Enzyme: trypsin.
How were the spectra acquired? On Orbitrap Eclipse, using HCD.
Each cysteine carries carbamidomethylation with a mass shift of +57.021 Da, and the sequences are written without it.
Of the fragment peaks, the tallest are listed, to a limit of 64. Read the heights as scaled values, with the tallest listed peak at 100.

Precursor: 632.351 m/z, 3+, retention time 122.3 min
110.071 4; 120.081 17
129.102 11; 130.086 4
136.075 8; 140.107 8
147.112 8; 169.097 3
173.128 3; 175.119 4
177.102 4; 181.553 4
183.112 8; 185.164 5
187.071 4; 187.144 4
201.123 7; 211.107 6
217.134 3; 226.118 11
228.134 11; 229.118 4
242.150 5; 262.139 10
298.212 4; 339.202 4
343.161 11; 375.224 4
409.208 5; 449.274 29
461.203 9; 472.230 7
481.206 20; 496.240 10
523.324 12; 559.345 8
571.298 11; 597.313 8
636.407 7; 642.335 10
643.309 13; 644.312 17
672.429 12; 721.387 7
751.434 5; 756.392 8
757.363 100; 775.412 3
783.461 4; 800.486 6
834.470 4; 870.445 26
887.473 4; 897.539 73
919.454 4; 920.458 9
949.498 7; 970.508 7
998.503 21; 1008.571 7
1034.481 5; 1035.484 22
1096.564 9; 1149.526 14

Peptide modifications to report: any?
Yes, namely propionylation on K12.

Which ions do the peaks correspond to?
129.10 y1-18, 130.09 y1-17, 147.11 y1, 187.07 internal AD, 201.12 internal EV-28, 211.11 internal EV-18, 226.12 internal QP, 229.12 internal EV, 242.15 internal LQ, 262.14 y2, 298.21 internal LK(+56.03), 339.20 internal LQP, 375.22 y3, 449.27 y7^2+, 472.23 b3, 523.32 internal PQLK(+56.03), 559.35 y4, 571.30 b4, 636.41 internal PQLK(+56.03)I, 642.34 b5, 672.43 y5, 751.43 internal PQLK(+56.03)ID, 757.36 b6, 783.46 y6-17, 800.49 y6, 870.45 b7, 897.54 y7, 970.51 a8, 998.50 b8, 1008.57 y8-17

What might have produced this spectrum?
RWEVADLQPQLK(+56.03)IDK (0.90)

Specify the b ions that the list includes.
b3, b4, b5, b6, b7 and b8.

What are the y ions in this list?
y1, y2, y3, y4, y5, y6 and y7.